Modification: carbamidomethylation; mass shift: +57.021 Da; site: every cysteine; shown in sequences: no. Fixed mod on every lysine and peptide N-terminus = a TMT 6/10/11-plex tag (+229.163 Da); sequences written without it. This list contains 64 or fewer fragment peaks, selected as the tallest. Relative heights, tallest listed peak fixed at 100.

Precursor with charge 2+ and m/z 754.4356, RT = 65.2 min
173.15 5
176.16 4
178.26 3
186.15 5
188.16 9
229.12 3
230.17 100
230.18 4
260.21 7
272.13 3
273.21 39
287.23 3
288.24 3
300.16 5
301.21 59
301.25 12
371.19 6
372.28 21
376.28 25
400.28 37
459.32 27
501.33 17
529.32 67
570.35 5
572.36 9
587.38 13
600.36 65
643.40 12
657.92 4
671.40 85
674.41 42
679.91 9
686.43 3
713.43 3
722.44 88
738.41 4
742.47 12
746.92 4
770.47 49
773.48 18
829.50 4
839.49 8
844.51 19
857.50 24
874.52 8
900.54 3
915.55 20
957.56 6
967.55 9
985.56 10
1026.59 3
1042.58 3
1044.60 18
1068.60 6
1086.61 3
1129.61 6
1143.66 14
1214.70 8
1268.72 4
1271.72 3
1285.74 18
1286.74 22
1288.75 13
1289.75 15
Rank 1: AVEAAVSQM[Oxidation]K
Confidence: high, 99%
Modifications: oxidation on M9
Calculated monoisotopic mass: 1506.8482 Da
Mass error: +5.6 ppm
Backbone bonds with an ion: 9 of 9
Protein's organism: Desulfitobacterium hafniense
Neutral mass: 1506.857 Da
Order not fixed by the main ion series: none
Peak identities: VE internal 229.12; cleaved tag 230.17; EAA internal 272.13; a1 273.21; VEA internal 300.16; b1 301.21; VEAA internal 371.19; a2 372.28; y1 376.28; b2 400.28; y2-CH4SO 459.32; a3 501.33; b3 529.32; a4 572.36; y3-CH4SO 587.38; b4 600.36; a5 643.40; b5 671.40; y4-CH4SO 674.41; prec-CH4SO(2+) 722.44; y4 738.41; a6 742.47; b6 770.47; y5-CH4SO 773.48; a7 829.50; b7-H2O 839.49; y6-CH4SO 844.51; b7 857.50; y7-CH4SO 915.55; a8 957.56; b8-H2O 967.55; b8 985.56; y8-CH4SO 1044.60; b9-CH4SO 1068.60; y9-CH4SO 1143.66

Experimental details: The analysed material came from Desulfitobacterium hafniense DCB-2. Sample conditions: strain: DCB-2; material: cells; extract: OFF-Gel peptide fraction; fraction: 07. Digestion was done with trypsin. Data were collected with HCD fragmentation on Orbitrap Fusion Lumos.